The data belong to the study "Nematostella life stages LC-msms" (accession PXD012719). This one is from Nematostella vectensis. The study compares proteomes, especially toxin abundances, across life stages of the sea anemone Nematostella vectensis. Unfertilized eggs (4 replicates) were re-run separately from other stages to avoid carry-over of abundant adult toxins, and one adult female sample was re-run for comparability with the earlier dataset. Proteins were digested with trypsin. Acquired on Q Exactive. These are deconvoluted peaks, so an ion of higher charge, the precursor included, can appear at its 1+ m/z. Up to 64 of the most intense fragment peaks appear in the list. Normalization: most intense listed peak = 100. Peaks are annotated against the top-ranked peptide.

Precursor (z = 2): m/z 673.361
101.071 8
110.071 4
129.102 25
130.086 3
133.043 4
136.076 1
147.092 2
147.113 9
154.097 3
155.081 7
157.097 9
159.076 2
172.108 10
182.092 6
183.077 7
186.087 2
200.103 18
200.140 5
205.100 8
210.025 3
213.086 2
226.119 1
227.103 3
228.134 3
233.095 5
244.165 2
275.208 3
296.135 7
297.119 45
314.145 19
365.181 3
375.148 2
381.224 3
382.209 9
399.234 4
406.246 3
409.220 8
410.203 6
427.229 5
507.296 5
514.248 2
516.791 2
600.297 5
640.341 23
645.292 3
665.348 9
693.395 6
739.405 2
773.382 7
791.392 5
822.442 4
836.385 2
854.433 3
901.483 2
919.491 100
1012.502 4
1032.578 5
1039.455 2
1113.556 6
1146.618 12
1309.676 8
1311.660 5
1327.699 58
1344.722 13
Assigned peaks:
a1: 101.071
y1-H2O: 129.102
y1-NH3: 130.086
y1: 147.113
a2: 172.108
b2-H2O: 182.092
b2-NH3: 183.077
internal AN: 186.087
b2: 200.103
internal NL-CO: 200.140
internal TM-CO: 205.100
internal PE: 227.103
internal NL: 228.134
internal TM: 233.095
y2: 275.208
b3-H2O: 296.135
b3-NH3: 297.119
b3: 314.145
a4: 399.234
y3: 406.246
b4-H2O: 409.220
b4-NH3: 410.203
b4: 427.229
y4: 507.296
internal PESVT: 514.248
y9++: 516.791
internal PESVTM: 645.292
y6: 693.395
y7: 822.442
y8-H2O: 901.483
y8: 919.491
y9: 1032.578
y10: 1146.618
Putative IDs: {"QANLPESVTMKK": "99%"}
Mods: none; Protein: GST C-terminal domain-containing protein (NEMVEDRAFT_v1g247826, A7SWL2); Position in protein: 235-246; Measured neutral mass: 1344.707 Da